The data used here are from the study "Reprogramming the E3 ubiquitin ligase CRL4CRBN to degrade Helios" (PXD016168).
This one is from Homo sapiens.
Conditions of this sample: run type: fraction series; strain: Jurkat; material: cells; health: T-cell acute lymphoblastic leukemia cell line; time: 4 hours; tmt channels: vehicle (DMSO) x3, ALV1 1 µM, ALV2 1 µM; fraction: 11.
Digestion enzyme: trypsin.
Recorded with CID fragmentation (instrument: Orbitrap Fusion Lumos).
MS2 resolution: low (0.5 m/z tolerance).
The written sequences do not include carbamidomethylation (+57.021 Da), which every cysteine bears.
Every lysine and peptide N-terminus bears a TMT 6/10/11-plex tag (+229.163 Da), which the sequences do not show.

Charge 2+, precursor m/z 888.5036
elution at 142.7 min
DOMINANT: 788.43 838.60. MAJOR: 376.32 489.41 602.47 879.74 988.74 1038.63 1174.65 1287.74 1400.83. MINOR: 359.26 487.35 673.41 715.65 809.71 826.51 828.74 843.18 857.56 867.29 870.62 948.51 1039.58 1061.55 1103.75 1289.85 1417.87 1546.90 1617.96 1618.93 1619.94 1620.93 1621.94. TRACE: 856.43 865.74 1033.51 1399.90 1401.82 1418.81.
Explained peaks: y1+ 376.32, y2+ 489.41, y3+ 602.47, y4+ 715.65, y5+ 828.74, y6+ 988.74, y7+ 1103.75, y9+ 1289.85, y10+ 1417.87, b1+ 359.26, b2+ 487.35, b4+ 673.41, b5+ 788.43, b6+ 948.51, b7+ 1061.55, b8+ 1174.65, b9+ 1287.74, b10+ 1400.83, y10-H2O+ 1399.90, a7+ 1033.51, parent-H2O++ 879.74, b10+ isotope 1401.82, y10+ isotope 1418.81
Sequence: EQGEDCLLLLK - almost certain, 99%
Calculated mass: 1774.9905 Da
Mass error: +1.2 ppm
Explained intensity: 64%
Cleavages seen: 9 of 10
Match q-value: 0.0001
From protein: Kinetochore-associated protein 1 (KNTC1, P50748)
Position in protein: 906-916
Organism: Homo sapiens